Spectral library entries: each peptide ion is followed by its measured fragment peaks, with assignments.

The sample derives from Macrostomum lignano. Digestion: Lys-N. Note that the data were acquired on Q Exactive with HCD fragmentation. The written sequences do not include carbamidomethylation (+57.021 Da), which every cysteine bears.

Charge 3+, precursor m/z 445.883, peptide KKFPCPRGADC
100.088 | 26
101.072 | 75
101.108 | 51 a1
102.056 | 101
110.072 | 382
112.088 | 72 imm(R-NH3)
113.071 | 30
115.087 | 119
116.017 | 303
116.071 | 121
116.082 | 29
120.081 | 137 imm(F)
126.055 | 27
127.087 | 27
129.066 | 38
129.103 | 999 b2++
130.050 | 97
130.087 | 28
133.043 | 447 imm(C(cam))
133.061 | 62
134.027 | 97
136.076 | 120
139.087 | 26
141.103 | 75
143.118 | 27
147.077 | 77
147.113 | 29
148.061 | 37
149.045 | 69
156.077 | 115
159.077 | 40
162.022 | 240
167.056 | 100
167.082 | 30
169.098 | 48
169.134 | 27
173.093 | 27
175.119 | 107
179.049 | 429 y1
187.108 | 39
195.077 | 62
195.113 | 34
197.129 | 28
199.108 | 30
209.998 | 61
210.011 | 32
212.103 | 35
213.088 | 31
213.124 | 51
216.134 | 28
222.160 | 51
225.044 | 33
226.119 | 33
228.653 | 36
230.097 | 32
231.150 | 62
235.120 | 38
240.171 | 134 b2-NH3
251.163 | 47 b4++
254.162 | 29
257.198 | 74 b2
258.091 | 45
258.161 | 38
264.171 | 28
276.171 | 30
286.155 | 32
294.076 | 65 y2
304.166 | 70
308.668 | 78
317.181 | 29
341.018 | 57
342.997 | 28
359.029 | 509
362.709 | 30
369.227 | 26
377.669 | 56
380.859 | 54
386.256 | 53 b3-H2O
387.239 | 155 b3-NH3
401.221 | 25
404.266 | 97 b3
451.203 | 40
497.248 | 157 internal PRGAD
499.278 | 30
515.253 | 56
570.785 | 64 b10-NH3++
579.298 | 100 b10++
587.813 | 33
611.313 | 28
639.305 | 34 internal PCPRGA
657.279 | 55 y6-H2O
675.290 | 198 y6
682.348 | 36
754.332 | 369
758.374 | 29
771.358 | 56
829.411 | 29
901.401 | 248
918.430 | 42
1029.495 | 68
Reliability: secure